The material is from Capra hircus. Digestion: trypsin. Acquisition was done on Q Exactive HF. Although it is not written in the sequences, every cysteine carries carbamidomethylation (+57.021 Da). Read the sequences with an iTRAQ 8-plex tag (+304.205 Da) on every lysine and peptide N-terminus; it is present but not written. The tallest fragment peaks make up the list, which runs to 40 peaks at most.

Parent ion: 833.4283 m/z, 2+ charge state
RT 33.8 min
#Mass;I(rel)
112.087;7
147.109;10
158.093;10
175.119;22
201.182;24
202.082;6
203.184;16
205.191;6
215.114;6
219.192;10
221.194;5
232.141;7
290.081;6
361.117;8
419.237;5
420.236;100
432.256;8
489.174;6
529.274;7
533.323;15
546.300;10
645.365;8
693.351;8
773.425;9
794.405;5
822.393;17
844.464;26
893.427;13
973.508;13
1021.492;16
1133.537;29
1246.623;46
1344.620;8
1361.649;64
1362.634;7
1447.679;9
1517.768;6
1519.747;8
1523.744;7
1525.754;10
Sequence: DICEAQVNSLGR [near certain]
PTMs: only the fixed ones; Intensity explained: 68%; Backbone bonds with an ion: 10 of 11; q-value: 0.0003; Residues the ladder does not order: S9-L10
Peaks accounted for:
y1: 175.119
y2: 232.141
y4: 432.256
y5: 546.300
y6: 645.365
y7: 773.425
y8: 844.464
y9: 973.508
y10: 1133.537
y11: 1246.623
b1: 420.236
b2: 533.323
b3: 693.351
b4: 822.393
b5: 893.427
b6: 1021.492
y1-NH3: 158.093
y2-NH3: 215.114
y5-NH3: 529.274
a4: 794.405
internal NS: 202.082
internal CE: 290.081
internal CEA: 361.117
internal CEAQ: 489.174
immonium R-NH3: 112.087